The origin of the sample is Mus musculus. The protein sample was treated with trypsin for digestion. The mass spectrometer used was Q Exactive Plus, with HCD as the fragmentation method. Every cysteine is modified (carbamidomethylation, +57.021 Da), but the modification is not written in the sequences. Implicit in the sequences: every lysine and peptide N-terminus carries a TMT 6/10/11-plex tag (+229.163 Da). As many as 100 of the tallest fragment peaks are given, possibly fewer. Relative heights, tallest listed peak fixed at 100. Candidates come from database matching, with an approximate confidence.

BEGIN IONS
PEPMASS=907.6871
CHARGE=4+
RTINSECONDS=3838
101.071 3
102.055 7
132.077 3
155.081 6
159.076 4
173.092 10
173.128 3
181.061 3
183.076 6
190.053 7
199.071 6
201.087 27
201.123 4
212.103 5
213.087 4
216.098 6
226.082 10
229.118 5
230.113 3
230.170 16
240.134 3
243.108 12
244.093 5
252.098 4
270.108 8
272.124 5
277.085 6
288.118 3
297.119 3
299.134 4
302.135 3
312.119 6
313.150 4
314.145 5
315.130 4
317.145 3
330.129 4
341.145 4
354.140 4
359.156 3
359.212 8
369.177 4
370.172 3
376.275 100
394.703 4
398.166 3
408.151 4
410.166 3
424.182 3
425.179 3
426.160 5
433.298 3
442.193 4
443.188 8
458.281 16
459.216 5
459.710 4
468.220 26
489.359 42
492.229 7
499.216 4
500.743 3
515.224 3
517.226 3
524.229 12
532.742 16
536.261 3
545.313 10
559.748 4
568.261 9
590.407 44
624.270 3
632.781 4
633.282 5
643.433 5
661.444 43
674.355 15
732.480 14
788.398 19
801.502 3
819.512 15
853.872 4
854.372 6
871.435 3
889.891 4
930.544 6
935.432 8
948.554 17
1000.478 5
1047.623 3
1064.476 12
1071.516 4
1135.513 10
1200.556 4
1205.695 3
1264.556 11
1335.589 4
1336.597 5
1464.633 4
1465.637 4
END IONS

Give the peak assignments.
| m/z | ion |
|---|---|
| 376.275 | y1 |
| 590.407 | y3 |
| 661.444 | y4 |
| 489.359 | y2 |
| 201.087 | internal-EA |
| 788.398 | b5 |
| 948.554 | y7 |
| 458.281 | b2 |
| 230.170 | cleaved tag |
| 674.355 | b4 |
| 819.512 | y6 |
| 732.480 | y5 |
| 1064.476 | b7 |
| 243.108 | internal-NQ |
| 1264.556 | b9 |
| 545.313 | b3 |
| 226.082 | internal-EN-18 |
| 1135.513 | b8 |
| 173.092 | internal-TA |
| 935.432 | b6 |
| 270.108 | internal-AES-18 |
| 359.212 | b1 |
| 443.188 | internal-AENQ |
| 102.055 | E immonium |
| 183.076 | internal-EA-18 |
| 312.119 | internal-EAE-18 |
| 277.085 | internal-M(ox)E |
| 216.098 | internal-SQ |
| 155.081 | internal-TA-18 |
| 930.544 | y7-18 |
| 643.433 | y4-18 |
| 244.093 | internal-EN |
| 229.118 | internal-VE |
| 1336.597 | b10 iso1 |
| 272.124 | internal-AEA |
| 212.103 | internal-QT-18 |
| 1000.478 | b7-64 |
| 314.145 | internal-NQA |
| 1465.637 | b11 iso1 |
| 201.123 | internal-TV |
| 1200.556 | b9-64 |
| 299.134 | internal-SQT-18 |
| 159.076 | internal-GT |
| 330.129 | internal-EAE |
| 1464.633 | b11 |
| 1335.589 | b10 |
| 315.130 | internal-AEN |
| 1071.516 | b8-64 |
| 1205.695 | y10 |
| 359.156 | internal-TAEG |
| 297.119 | internal-AEN-18 |
| 302.135 | internal-TAE |
| 801.502 | y6-18 |
| 288.118 | internal-AES |
| 101.071 | Q immonium |
| 173.128 | internal-TV-28 |
| 871.435 | b6-64 |
| 317.145 | internal-SQT |
| 1047.623 | y8 |
| 230.113 | internal-QT |

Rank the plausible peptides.
EVSENM(ox)EAEAENQAESQTAEGTVESAATIK (0.99)

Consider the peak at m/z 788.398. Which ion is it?
The ion b5 accounts for m/z 788.398: the first 5 residues (EVSEN), charge 1+.

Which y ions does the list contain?
y1, y2, y3, y4, y5, y6, y7, y8 and y10.